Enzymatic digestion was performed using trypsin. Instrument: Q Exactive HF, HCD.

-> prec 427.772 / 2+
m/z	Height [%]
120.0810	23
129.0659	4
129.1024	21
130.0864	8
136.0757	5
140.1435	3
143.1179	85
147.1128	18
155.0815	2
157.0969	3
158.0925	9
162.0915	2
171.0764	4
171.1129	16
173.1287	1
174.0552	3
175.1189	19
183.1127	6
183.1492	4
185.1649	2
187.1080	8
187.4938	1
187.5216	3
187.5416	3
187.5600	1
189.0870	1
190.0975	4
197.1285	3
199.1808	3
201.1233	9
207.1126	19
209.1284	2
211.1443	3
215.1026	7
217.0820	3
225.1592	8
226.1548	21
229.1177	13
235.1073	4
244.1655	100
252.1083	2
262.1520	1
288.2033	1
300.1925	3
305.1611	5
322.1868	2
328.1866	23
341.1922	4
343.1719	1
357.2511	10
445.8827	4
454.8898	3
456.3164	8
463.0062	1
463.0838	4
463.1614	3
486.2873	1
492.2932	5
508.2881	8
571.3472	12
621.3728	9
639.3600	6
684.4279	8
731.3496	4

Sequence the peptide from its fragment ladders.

Precursor (2+) at m/z 427.772: neutral mass 853.529 Da.

Start at 19.018 (water plus a proton) and follow the y series from the C-terminus:
y1 147.1128: +128.0950 = K
y2 244.1655: +97.0527 = P
y3 357.2511: +113.0856 = L/I
y4 456.3164: +99.0653 = V
y5 571.3472: +115.0308 = D
y6 684.4279: +113.0807 = L/I
Difference between MH+ and the last y ion: 170.11 = a gap that could be A + V, or G + L/I

Result: (170.11 Da)LDVLPK, incomplete where a mass is shown. L is written for L/I.

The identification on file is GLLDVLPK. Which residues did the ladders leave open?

170.11 = GL (calculated 170.106)
The whole peptide comes to 853.527 Da, against 853.529 measured.

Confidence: firm
Peak annotations:
- y2, 244.17
- a2, 143.12
- internal-LDV, 328.19
- y1-H2O, 129.10
- y2-H2O, 226.15
- y1, 147.11
- b2, 171.11
- internal-LD, 229.12
- y5, 571.35
- y3, 357.25
- internal-LD-CO, 201.12
- y1-NH3, 130.09
- y4, 456.32
- internal-DV-CO, 187.11
- y6, 684.43
- internal-DV, 215.10
- internal-LP-CO, 183.15
- internal-LP, 211.14